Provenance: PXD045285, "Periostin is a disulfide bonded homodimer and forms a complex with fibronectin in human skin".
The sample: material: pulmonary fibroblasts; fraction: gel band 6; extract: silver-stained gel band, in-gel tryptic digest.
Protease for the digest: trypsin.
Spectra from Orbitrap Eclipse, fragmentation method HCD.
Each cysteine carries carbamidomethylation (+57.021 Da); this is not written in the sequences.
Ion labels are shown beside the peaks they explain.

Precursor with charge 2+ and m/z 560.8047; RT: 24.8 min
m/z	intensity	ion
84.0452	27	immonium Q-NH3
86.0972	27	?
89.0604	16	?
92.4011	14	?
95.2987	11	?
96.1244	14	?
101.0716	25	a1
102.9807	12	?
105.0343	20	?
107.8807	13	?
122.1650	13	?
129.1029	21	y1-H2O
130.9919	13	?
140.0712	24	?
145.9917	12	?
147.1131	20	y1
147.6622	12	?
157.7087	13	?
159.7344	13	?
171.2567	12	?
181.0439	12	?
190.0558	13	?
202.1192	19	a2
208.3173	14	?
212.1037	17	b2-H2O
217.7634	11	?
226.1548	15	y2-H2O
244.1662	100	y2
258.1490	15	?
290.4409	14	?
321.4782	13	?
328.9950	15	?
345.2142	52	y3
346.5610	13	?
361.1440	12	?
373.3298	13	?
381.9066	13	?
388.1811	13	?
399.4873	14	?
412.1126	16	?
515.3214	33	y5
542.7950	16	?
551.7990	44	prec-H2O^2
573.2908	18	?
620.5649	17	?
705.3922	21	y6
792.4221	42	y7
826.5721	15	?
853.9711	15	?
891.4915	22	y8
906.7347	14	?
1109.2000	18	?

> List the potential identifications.
QTVSW[Trp->Kynurenin]AVTPK
Certainty: high

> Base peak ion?
m/z: 244.1662 | Ion: y2 | Description: the last 2 residues (PK), charge 1+

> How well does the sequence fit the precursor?
Using the theoretical m/z of 560.8035, one obtains an error of +2.2 ppm.